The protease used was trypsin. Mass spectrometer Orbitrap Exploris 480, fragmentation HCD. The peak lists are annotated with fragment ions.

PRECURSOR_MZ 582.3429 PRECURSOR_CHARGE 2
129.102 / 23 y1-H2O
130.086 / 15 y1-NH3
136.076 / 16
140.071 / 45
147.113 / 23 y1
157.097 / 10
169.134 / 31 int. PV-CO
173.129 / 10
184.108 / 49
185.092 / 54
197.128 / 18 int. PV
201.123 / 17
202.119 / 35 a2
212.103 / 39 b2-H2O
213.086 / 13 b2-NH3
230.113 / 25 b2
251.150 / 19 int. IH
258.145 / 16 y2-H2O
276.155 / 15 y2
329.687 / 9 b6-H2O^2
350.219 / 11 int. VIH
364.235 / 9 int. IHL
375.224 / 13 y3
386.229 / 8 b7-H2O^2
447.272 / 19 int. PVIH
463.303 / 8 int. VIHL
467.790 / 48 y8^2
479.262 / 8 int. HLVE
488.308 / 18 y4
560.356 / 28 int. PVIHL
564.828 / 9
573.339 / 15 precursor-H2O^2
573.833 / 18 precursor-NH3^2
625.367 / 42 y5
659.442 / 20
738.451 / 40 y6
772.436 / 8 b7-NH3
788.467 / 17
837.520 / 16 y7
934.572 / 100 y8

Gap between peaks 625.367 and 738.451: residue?
Here the gap is 113.084, a match for leucine or isoleucine (L/I) with its residue mass of 113.084.

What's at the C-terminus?
Lysine, i.e. K.

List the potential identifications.
  QTPVIHLVEK	0.99

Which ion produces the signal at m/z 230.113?
Identity of m/z 230.113: b2 - the first 2 residues (QT), charge 1+.

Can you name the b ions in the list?
b2.